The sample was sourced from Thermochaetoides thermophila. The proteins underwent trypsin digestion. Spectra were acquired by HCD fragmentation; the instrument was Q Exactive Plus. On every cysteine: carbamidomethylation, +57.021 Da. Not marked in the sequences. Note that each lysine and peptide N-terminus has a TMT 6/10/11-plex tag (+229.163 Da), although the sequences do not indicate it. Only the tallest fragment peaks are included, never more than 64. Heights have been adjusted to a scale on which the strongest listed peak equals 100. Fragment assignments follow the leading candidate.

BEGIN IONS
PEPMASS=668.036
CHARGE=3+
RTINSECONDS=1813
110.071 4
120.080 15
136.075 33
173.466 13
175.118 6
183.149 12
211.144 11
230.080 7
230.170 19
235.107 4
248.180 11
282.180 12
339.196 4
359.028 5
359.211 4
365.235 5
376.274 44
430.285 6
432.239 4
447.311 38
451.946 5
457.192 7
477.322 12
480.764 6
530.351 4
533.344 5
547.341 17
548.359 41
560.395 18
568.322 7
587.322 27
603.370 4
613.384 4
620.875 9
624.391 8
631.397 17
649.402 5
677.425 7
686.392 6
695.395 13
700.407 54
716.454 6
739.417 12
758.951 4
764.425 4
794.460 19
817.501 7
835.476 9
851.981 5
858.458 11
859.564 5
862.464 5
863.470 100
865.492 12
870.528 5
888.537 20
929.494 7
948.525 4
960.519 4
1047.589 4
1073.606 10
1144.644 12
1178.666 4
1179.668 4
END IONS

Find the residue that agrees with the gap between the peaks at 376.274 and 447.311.
A gap of 71.037 fits alanine (A), residue mass 71.037.

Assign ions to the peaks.
376.274 = y1 +K, 447.311 = y2 +A, 548.359 = y3 +T, 695.395 = y4 +M(+15.99), 858.458 = y5 +Y, 929.494 = y6 +A, 359.211 = b1 +E, 587.322 = b3 +ID, 700.407 = b4 +L, 863.470 = b5 +Y, 960.519 = b6 +P, 1073.606 = b7 +L, 1144.644 = b8 +A, 430.285 = y2-NH3, 530.351 = y3-H2O, 631.397 = y4-CH4SO, 339.196 = y4-H2O++, 794.460 = y5-CH4SO, 865.492 = y6-CH4SO, 835.476 = a5, 183.149 = internal-PL-CO, 211.144 = internal-PL, 235.107 = internal-AY, 282.180 = internal-PLA, 136.075 = immonium Y, 230.170 = tag ion

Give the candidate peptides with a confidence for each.
EIDLYPLAYM(+15.99)TAK
Estimated confidence: 99%

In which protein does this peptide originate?
Coatomer subunit alpha (CTHT_0049000, G0SB59, Chaetomium thermophilum), residues 758 to 770.